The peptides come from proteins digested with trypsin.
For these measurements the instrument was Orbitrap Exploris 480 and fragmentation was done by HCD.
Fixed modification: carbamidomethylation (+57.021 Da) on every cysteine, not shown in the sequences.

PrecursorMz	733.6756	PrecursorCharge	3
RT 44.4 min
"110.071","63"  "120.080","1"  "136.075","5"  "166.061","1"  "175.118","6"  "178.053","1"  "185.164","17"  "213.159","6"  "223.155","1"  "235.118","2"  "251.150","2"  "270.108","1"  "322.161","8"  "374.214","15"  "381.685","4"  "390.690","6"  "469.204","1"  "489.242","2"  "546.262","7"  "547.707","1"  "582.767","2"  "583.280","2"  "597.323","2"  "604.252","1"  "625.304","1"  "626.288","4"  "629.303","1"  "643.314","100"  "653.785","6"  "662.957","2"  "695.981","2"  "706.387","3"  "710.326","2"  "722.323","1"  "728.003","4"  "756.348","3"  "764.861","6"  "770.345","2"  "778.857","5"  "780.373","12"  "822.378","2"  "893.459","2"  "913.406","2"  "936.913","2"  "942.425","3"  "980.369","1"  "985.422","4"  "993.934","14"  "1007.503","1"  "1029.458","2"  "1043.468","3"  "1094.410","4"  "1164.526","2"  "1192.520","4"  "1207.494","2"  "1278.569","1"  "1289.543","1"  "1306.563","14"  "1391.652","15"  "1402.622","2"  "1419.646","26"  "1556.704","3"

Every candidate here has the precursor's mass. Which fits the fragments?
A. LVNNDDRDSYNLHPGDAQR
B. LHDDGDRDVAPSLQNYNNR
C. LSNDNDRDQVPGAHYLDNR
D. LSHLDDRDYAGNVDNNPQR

A, peptide LVNNDDRDSYNLHPGDAQR.

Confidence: 99%
Interpreted peaks: 175.118 -> y1, 374.214 -> y3, 489.242 -> y4, 546.262 -> y5, 643.314 -> y6, 322.161 -> y6++, 780.373 -> y7, 390.690 -> y7++, 893.459 -> y8, 1007.503 -> y9, 629.303 -> y11++, 764.861 -> y13++, 822.378 -> y14++, 936.913 -> y16++, 993.934 -> y17++, 662.957 -> y17+++, 1043.468 -> y18++, 695.981 -> y18+++, 213.159 -> b2, 942.425 -> b8, 1029.458 -> b9, 1192.520 -> b10, 1306.563 -> b11, 653.785 -> b11++, 1419.646 -> b12, 710.326 -> b12++, 1556.704 -> b13, 778.857 -> b13++, 913.406 -> b16++, 625.304 -> y6-H2O, 626.288 -> y6-NH3, 381.685 -> y7-H2O++, 756.348 -> y13-NH3++, 985.422 -> y17-NH3++, 1289.543 -> b11-NH3, 1402.622 -> b12-NH3, 770.345 -> b13-NH3++, 185.164 -> a2, 1164.526 -> a10, 1278.569 -> a11, 1391.652 -> a12, 728.003 -> prec-NH3+++, 223.155 -> internal LH-CO, 235.118 -> internal HP, 251.150 -> internal LH, 270.108 -> internal PGD, 469.204 -> internal PGDAQ, 110.071 -> immonium H, 136.075 -> immonium Y